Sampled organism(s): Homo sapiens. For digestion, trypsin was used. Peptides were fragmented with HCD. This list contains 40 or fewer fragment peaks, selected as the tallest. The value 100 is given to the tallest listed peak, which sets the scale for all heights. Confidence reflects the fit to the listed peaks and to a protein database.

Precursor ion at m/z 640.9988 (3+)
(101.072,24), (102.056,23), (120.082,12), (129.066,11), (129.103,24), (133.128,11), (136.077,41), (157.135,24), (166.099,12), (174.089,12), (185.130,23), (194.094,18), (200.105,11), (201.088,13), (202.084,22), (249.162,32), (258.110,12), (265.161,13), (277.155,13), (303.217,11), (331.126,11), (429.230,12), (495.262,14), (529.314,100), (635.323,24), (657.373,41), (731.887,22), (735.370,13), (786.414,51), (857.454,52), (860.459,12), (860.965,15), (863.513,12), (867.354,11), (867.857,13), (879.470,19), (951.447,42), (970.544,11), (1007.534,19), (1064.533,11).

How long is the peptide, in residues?
It has 16 residues.

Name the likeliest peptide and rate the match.
NSEKYLSELAEQPERK (0.99)

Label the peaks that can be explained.
- 529.314: y4
- 857.454: y7
- 786.414: y6
- 951.447: b8
- 657.373: y5
- 136.077: imm(Y)
- 249.162: internal YL-CO
- 635.323: p-NH3+++
- 129.103: y1-H2O
- 157.135: internal LA-CO
- 101.072: imm(Q)
- 102.056: imm(E)
- 185.130: internal LA
- 202.084: b2
- 731.887: y12++
- 860.965: y14++ isotope
- 277.155: internal YL
- 735.370: b6
- 265.161: y4++
- 201.088: internal AE
- 429.230: y7++
- 860.459: y14++
- 174.089: a2
- 258.110: internal EQ
- 1064.533: b9
- 970.544: y8
- 303.217: y2
- 331.126: b3

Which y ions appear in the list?
y2, y4, y5, y6, y7, y8, y12 and y14.